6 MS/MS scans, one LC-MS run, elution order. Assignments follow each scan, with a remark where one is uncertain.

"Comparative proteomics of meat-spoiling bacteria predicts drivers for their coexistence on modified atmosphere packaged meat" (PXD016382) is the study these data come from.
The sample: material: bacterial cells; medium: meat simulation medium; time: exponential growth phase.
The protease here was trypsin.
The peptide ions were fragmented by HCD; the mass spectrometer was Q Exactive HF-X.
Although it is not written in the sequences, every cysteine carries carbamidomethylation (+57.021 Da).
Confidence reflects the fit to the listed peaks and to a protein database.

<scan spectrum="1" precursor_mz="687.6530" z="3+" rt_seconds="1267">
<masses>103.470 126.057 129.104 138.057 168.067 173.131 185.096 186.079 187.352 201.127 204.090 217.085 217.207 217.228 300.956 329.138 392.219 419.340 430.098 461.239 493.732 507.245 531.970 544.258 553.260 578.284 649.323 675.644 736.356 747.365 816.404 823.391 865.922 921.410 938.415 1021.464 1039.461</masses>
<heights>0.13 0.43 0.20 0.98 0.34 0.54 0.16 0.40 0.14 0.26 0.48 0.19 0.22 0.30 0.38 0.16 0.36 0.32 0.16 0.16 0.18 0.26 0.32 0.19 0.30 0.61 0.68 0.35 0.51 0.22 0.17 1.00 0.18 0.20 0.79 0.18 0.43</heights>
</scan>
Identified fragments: y4 (392.219); y5 +D (507.245); y6 +A (578.284); y7 +A (649.323); y8 +S (736.356); y9 +S (823.391); y10 +D (938.415); y11 +T (1039.461); b2 +VT (201.127); b7 (747.365); b9 +SS (921.410); y1-H2O (129.104); y11-H2O (1021.464); b11-H2O++ (553.260); a2 (173.131); internal-TD (217.085)
Best hit: VTDKTDSSSTTDSSAADSSAK
Match probability: 0.99
Mass error: +16.6 ppm
Protein's organism: Carnobacterium divergens

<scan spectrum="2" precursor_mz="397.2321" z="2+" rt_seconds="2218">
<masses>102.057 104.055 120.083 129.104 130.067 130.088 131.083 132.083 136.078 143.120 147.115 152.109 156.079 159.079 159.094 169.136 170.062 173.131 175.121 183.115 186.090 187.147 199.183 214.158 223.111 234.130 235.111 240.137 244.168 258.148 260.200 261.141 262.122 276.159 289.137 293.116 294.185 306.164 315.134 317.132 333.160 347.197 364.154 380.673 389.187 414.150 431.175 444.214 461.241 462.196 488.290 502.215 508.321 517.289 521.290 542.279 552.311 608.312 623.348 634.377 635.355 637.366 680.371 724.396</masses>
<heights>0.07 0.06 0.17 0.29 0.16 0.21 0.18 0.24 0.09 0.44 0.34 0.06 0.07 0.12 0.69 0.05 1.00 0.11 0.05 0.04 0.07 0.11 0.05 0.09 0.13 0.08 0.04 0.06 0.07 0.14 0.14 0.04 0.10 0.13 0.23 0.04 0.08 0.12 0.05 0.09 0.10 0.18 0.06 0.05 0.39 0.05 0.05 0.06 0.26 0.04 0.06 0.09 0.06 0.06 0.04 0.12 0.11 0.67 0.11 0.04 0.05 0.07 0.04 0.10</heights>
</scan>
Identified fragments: y1 +K (147.115); y2 +E (276.159); y4 +YL (552.311); y6 +AG (680.371); y1-NH3 (130.088); y2-H2O (258.148); a3 (214.158); imm(E) (102.057); imm(Y) (136.078)
Best hit: LAGYLEK
Match probability: 0.50

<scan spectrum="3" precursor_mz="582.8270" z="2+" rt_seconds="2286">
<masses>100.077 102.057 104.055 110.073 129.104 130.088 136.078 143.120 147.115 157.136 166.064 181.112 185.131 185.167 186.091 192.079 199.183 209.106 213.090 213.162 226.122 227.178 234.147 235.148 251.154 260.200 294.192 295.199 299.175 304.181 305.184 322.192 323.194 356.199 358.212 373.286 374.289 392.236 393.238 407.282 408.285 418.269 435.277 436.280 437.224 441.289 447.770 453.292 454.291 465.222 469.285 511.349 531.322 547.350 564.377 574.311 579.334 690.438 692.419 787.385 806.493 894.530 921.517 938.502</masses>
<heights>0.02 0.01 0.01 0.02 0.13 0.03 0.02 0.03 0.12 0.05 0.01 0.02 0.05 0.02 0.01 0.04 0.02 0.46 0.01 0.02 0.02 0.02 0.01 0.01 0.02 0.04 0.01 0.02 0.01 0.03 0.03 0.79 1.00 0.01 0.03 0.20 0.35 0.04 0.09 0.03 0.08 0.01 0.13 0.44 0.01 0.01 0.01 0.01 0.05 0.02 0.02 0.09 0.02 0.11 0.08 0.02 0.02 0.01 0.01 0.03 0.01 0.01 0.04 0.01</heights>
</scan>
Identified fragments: nothing assigned
Best hit: unknown

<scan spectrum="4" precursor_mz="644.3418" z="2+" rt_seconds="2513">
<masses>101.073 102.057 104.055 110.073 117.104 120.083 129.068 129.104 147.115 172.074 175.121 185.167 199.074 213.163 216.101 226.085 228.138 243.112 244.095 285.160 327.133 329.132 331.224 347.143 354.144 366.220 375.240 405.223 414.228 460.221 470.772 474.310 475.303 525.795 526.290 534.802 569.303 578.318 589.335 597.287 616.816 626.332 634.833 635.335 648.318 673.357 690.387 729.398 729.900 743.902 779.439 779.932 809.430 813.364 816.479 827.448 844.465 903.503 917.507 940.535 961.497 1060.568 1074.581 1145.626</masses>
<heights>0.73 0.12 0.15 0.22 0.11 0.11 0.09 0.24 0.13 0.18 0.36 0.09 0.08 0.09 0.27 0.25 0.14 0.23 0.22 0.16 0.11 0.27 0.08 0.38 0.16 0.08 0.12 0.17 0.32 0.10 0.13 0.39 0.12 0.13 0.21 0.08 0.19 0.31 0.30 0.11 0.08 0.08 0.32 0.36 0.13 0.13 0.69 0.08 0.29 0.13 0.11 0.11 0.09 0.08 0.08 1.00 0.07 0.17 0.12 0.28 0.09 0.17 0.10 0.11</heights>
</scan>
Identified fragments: y1 +K (147.115); y8 (917.507); b2 +NG (172.074); b3 +A (243.112); b3-NH3 (226.085); b4-NH3 (354.144); precursor-H2O++ (635.335)
Best hit: NGAQNTIEALEK
Match probability: 0.25

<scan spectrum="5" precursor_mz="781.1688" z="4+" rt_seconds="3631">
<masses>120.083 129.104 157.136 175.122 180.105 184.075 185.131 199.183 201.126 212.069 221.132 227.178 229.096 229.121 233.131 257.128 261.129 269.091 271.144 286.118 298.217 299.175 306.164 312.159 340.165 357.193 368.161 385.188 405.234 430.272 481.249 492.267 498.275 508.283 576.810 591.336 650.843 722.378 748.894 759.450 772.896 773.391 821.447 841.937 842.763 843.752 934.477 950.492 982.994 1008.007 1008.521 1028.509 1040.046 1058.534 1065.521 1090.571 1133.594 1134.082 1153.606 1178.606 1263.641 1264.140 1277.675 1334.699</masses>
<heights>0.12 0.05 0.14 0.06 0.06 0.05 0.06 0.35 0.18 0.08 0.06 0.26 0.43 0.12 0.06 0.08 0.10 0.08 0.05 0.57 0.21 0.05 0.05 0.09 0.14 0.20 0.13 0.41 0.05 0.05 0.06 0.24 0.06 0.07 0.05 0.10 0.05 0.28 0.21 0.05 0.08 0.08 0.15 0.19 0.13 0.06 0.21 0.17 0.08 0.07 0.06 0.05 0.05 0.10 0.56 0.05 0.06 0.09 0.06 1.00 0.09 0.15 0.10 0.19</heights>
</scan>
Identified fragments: nothing assigned
Best hit: unknown

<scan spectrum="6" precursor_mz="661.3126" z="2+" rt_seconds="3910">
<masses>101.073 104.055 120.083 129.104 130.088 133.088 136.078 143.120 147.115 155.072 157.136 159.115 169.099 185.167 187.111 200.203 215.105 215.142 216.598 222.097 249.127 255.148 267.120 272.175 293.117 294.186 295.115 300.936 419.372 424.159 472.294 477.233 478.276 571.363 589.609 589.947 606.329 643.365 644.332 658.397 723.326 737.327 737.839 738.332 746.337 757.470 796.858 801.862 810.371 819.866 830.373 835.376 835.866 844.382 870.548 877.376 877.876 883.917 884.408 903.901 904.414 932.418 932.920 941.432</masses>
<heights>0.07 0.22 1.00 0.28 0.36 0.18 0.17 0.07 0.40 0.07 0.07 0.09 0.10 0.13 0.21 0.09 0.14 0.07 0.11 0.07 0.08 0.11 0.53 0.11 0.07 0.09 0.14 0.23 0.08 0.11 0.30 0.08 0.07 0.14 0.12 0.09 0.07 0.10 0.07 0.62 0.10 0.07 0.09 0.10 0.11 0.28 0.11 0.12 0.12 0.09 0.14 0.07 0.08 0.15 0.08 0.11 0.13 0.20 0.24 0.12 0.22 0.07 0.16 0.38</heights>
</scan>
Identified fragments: nothing assigned
Best hit: no peptide assigned